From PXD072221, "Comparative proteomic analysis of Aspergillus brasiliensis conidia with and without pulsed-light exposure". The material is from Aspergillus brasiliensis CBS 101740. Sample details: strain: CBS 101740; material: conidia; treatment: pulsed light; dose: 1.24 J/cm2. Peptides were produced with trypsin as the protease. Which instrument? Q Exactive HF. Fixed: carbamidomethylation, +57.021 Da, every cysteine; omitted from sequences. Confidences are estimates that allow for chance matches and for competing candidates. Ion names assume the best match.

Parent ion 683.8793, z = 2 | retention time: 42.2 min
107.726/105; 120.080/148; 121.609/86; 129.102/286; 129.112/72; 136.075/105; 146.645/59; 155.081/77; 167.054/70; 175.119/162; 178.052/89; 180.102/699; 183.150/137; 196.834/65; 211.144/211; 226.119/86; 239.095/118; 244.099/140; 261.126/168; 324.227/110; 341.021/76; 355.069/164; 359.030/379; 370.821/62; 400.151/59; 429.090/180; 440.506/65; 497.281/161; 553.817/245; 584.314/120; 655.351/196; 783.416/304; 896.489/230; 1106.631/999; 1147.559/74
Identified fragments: imm. R at 129.112; internal PG at 155.081; y1 at 175.119; internal PL-CO at 183.150; internal PL at 211.144; internal GPA at 226.119; b2 at 261.126; internal PLL at 324.227; y5 at 497.281; y11++ at 553.817; y6 at 584.314; y7 at 655.351; y8 at 783.416; y9 at 896.489; y11 at 1106.631
First choice: LM(+15.99)PLLQASPGPAR - near certain
Modified residues: oxidation on M2; Intensity explained: 52%; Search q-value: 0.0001; Protein: Short-chain dehydrogenases/reductase (ASPBRDRAFT_197581, A0A1L9UDW8); Protein's organism: Aspergillus brasiliensis